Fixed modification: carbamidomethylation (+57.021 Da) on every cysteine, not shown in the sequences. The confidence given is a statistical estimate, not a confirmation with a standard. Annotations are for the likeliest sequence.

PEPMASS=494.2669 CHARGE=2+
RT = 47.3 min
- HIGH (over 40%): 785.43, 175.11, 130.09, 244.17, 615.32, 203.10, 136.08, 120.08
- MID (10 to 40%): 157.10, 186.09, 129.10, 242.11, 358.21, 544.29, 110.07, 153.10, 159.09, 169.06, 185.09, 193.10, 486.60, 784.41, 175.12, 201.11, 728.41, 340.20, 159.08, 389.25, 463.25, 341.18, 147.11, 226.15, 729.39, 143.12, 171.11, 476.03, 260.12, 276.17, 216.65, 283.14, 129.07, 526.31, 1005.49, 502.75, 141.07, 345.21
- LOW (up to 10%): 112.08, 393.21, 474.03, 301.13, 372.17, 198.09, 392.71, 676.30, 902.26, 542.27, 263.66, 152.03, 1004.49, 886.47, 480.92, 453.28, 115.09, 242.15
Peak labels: y7+ (785.43), a2+ (175.11), y1-NH3+ (130.09), y2+ (244.17), y5+ (615.32), b2+ (203.10), y1-H2O+ (129.10), b3-H2O+ (242.11), y3+ (358.21), y4+ (544.29), Imm-W (159.09), b2-H2O+ (185.09), y6+ (728.41), y3-H2O+ (340.20), int(TG) (159.08), y3-NH3+ (341.18), y1+ (147.11), y2-H2O+ (226.15), int(GL-CO) (143.12), int(GL) (171.11), b3+ (260.12), int(TG-H2O) (141.07), int(WN) (301.13), int(AWN) (372.17), y8+ (886.47), int(GLA) (242.15)
Call: TTGLAWNPK (prob. 0.99)
Mass error: +0.7 ppm; Bond coverage: 8 of 8; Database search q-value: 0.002; From protein: Adenylyl cyclase-associated protein (A0A0F7ST07); Position in protein: 238-246; Species: Phaffia rhodozyma; Peptide ends: one end was not made by the enzyme; Residues the ladder does not order: none

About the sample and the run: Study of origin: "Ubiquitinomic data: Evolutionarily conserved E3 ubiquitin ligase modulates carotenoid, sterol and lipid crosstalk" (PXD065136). The sample originates from Phaffia rhodozyma. Experimental condition: strain: CBS 6938; material: cells; time: 12 h culture; extract: K-ε-GG ubiquitin remnant peptide enrichment. For digestion, trypsin was used. Instrument: Q Exactive HF-X, HCD.